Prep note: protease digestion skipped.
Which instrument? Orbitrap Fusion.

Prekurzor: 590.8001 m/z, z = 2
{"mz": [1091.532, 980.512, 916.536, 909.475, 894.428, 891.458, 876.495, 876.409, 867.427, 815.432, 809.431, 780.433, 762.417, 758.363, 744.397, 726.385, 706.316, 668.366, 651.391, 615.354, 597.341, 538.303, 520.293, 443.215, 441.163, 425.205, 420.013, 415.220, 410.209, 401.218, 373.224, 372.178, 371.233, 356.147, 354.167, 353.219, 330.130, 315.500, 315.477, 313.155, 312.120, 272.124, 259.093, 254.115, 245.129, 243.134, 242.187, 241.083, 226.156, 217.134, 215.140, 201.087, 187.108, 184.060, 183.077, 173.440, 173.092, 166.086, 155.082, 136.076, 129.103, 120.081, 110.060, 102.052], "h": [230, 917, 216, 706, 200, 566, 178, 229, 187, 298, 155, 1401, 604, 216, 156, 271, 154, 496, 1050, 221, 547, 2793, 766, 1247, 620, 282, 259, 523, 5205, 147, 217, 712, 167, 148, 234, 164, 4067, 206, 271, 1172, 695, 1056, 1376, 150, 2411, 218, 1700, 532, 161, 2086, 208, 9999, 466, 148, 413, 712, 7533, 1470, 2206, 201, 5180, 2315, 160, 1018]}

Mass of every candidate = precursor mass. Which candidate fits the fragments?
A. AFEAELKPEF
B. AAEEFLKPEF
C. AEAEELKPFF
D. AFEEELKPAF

C, AEAEELKPFF.

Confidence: very strong
Peaks accounted for: 201.09 -> b2+ | 173.09 -> a2+ | 410.21 -> y3+ | 330.13 -> internal EAE | 538.30 -> y4+ | 245.13 -> internal PF | 120.08 -> F immonium | 217.13 -> internal PF-CO | 242.19 -> internal LK | 166.09 -> y1+ | 780.43 -> y6+ | 259.09 -> internal EE | 443.22 -> internal AEEL | 313.16 -> y2+ | 272.12 -> b3+ | 651.39 -> y5+ | 980.51 -> y8+ | 520.29 -> y4-H2O+ | 372.18 -> internal EEL | 909.48 -> y7+ | 312.12 -> internal EAE-H2O | 762.42 -> y6-H2O+ | 891.46 -> y7-H2O+ | 241.08 -> internal EE-H2O | 183.08 -> b2-H2O+ | 354.17 -> internal EEL-H2O | 243.13 -> internal EL | 373.22 -> internal KPF | 215.14 -> internal EL-CO | 371.23 -> internal ELK | 353.22 -> internal ELK-H2O | 226.16 -> internal KP | 254.12 -> b3-H2O+